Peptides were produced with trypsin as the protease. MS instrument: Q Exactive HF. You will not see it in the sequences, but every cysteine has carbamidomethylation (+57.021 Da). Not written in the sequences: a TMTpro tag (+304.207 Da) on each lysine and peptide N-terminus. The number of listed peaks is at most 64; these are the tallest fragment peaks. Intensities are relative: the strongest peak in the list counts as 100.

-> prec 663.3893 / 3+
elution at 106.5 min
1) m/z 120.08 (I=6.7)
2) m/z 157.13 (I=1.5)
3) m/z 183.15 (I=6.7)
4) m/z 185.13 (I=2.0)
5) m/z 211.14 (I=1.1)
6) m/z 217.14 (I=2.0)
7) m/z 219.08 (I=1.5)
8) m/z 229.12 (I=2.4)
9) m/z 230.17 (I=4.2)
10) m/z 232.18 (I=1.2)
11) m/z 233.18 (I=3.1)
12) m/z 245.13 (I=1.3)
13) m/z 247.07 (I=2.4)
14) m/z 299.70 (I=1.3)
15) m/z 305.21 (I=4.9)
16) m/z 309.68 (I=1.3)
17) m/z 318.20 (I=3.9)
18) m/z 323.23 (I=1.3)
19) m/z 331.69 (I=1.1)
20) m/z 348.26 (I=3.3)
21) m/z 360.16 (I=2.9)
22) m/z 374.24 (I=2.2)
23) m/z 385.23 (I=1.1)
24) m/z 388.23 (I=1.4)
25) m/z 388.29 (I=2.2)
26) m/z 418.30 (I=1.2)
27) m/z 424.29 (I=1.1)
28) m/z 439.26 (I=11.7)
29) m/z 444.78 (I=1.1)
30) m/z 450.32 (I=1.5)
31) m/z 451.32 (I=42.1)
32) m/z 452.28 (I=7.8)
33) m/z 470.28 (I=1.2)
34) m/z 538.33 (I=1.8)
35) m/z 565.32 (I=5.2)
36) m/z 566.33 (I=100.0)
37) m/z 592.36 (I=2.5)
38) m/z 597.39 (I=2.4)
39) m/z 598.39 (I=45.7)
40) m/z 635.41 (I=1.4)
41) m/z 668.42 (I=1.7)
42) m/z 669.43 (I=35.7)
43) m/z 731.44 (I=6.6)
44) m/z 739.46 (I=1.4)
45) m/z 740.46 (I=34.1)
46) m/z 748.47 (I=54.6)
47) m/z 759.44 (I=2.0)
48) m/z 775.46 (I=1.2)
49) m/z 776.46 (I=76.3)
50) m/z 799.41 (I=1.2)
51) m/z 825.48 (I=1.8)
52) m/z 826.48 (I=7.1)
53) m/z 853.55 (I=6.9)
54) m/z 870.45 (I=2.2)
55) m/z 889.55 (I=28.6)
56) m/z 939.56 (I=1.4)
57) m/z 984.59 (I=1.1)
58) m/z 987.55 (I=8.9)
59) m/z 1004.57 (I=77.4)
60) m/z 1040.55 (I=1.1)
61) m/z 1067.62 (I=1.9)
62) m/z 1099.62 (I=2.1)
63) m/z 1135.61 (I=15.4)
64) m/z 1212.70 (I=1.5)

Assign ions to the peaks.
451.32,y1
598.39,y2
299.70,y2^2
669.43,y3
740.46,y4
853.55,y5
984.59,y6
1099.62,y7
1212.70,y8
452.28,b1
566.33,b2
776.46,b4
889.55,b5
1004.57,b6
1135.61,b7
759.44,b4-NH3
987.55,b6-NH3
424.29,a1
538.33,a2
748.47,a4
157.13,internal LA-CO
183.15,internal PI-CO
185.13,internal LA
211.14,internal PI
217.14,internal ML-CO
219.08,internal DM-CO
229.12,internal LD
245.13,internal ML
247.07,internal DM
360.16,internal LDM
439.26,internal PILD
120.08,imm. F
305.21,cleaved tag

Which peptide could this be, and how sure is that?
FNPILDMLAAFK - very strong

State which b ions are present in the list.
b1, b2, b4, b5, b6 and b7.

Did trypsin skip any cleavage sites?
It has none.